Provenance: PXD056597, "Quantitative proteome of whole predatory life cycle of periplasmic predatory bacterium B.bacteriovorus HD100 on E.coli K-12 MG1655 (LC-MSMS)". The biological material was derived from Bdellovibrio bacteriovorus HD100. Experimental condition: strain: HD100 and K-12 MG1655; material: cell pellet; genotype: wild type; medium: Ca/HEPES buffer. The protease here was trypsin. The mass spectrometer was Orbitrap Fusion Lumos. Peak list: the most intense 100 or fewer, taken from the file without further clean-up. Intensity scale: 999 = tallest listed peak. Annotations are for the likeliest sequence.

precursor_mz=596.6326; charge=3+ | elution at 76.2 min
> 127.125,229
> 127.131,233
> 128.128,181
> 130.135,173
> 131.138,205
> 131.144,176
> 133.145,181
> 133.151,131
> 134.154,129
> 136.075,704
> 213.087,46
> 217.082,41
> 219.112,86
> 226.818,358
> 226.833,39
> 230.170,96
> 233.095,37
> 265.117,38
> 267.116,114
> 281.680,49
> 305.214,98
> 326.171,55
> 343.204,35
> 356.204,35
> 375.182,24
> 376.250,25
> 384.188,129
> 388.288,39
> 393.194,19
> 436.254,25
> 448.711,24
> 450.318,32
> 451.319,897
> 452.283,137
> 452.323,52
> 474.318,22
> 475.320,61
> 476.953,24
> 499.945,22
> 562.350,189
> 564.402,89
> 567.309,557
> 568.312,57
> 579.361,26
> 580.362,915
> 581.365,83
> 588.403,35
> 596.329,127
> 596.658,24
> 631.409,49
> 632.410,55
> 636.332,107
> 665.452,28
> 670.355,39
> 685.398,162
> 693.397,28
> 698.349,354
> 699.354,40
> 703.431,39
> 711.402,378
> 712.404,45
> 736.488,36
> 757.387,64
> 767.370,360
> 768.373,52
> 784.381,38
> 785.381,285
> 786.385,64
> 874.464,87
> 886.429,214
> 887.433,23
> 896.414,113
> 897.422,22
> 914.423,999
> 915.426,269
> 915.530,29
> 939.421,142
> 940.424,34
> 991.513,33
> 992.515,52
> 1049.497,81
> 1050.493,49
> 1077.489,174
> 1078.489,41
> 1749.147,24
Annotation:
tag reporter	127.125
tag reporter	127.131
tag reporter	128.128
tag reporter	130.135
tag reporter	131.138
tag reporter	131.144
tag reporter	133.145
tag reporter	133.151
tag reporter	134.154
imm Y	136.075
internal SE	217.082
y2-H2O++	281.680
tag ion	305.214
y3++	356.204
y1	451.319
b1	452.283
y1 M+1	452.323
y2-H2O	562.350
b2	567.309
b2 M+1	568.312
y2	580.362
y2 M+1	581.365
a3	670.355
y3-H2O	693.397
b3	698.349
b3 M+1	699.354
y3	711.402
y3 M+1	712.404
a4	757.387
b4-H2O	767.370
b4-H2O M+1	768.373
b4	785.381
b4 M+1	786.385
y4	874.464
a5	886.429
a5 M+1	887.433
b5-H2O	896.414
b5-H2O M+1	897.422
b5	914.423
b5 M+1	915.426
a6	1049.497
a6 M+1	1050.493
b6	1077.489
b6 M+1	1078.489
Peptide: [+304.2071]-FDMSEYMEK[+304.2071]
Confidence: almost certain, 99%
Backbone bonds with an ion: 8 of 8; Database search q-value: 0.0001; Protein match: ATP-dependent Clp protease subunit (clpA, Q6MNG8); Residues: 532-540; Organism: Bdellovibrio bacteriovorus; Observed mass: 1786.876 Da